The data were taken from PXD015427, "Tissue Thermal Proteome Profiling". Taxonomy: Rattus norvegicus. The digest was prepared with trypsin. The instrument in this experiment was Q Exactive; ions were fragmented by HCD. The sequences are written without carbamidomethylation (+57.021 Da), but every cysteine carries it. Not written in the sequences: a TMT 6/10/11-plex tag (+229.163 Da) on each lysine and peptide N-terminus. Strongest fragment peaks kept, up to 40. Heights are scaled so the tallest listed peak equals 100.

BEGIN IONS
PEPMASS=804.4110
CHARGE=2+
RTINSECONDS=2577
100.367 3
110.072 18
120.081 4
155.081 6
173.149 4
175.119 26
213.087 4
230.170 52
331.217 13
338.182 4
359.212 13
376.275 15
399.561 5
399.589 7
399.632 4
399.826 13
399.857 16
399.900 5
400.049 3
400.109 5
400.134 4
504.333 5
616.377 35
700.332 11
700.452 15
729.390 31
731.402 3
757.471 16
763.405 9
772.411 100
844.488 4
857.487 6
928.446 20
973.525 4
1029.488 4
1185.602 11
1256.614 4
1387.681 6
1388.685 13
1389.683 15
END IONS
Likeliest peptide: EM(ox)EELDTLNIR
Match confidence: 0.99
Modified residues: oxidation on M2
Chemical formula: C64[13C]4H115N16[15N]O25S
Precursor error: -0.1 ppm
Source protein: DDB1- and CUL4-associated factor 6 (Dcaf6, A0A8I5ZQH9)
Species: Rattus norvegicus
Order not shown by the fragments: M2-E3, T7-I10
Fragment matches:
y1 175.119
y5 616.377
y6 731.402
y7 844.488
y8 973.525
b1 359.212
y10-CH4SO 1185.602
b4-CH4SO 700.332
b6-CH4SO 928.446
b7-CH4SO 1029.488
b9-CH4SO 1256.614
a1 331.217
prec-CH4SO++ 772.411
whole tag 230.170